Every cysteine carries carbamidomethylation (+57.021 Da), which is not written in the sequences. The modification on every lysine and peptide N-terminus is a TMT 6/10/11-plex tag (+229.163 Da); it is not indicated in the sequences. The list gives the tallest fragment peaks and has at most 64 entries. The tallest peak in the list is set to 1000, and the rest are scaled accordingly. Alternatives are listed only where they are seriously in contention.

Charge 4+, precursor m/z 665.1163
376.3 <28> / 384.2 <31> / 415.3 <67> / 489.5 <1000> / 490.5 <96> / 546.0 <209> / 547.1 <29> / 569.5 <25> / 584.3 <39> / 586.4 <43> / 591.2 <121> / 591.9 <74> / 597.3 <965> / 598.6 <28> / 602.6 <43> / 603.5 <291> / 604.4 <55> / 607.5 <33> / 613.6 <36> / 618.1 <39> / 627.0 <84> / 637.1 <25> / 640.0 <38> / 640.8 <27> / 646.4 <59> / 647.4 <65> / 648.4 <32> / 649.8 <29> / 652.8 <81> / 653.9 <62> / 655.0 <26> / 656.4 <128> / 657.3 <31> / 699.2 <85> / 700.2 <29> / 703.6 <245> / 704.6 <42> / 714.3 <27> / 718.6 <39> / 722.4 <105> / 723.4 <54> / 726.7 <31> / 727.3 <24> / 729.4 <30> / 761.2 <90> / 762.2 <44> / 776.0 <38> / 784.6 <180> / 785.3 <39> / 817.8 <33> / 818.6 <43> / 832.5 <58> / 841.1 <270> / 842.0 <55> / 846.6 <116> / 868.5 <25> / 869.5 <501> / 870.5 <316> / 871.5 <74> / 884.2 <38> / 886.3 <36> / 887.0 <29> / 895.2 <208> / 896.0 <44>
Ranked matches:
1) TLYDFPGNDAEDLPFKK, near certain
Mods: only the fixed ones
Chemical formula: C115[13C]12H192N23[15N]3O35
Calculated monoisotopic mass: 2656.4357 Da
Precursor error: +0.1 ppm
Explained intensity: 68%
Backbone bonds with an ion: 10 of 16
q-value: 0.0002
From protein: Crk-like protein (CRKL, P46109)
Protein positions: 130-146
Residues whose order the peaks leave open: T1-Y3, G7-N8, A10-E11, P14-K16
Fragment annotation:
- 376.3: y(1)
- 489.5: y(4)^2+
- 546.0: y(5)^2+ or y(10)^3+
- 597.3: y(12)^3+
- 603.5: y(6)^2+
- 607.5: b(3)
- 627.0: b(9)^2+
- 703.6: y(8)^2+
- 722.4: b(4)
- 723.4: b(4) iso1
- 761.2: y(9)^2+
- 784.6: b(12)^2+
- 841.1: b(13)^2+
- 846.6: y(11)^2+
- 869.5: b(5)
- 870.5: b(5) iso1
- 895.2: y(12)^2+

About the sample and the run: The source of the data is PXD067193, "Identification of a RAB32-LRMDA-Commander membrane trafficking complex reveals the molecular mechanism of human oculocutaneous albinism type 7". Biological source: Homo sapiens. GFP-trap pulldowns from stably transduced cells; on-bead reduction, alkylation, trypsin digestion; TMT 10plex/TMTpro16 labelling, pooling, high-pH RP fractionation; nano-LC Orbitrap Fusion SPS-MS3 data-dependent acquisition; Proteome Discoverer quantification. Conditions of this sample: material: GFP-trap pulldown from cultured cells; treatment: GFP-trap pull-down; method: TMT 10plex, high-pH fractionated, SPS-MS3, Proteome Discoverer result file. Cleaved with trypsin. Dissociation method: CID. The fragment scans are low resolution (about ±0.5 m/z).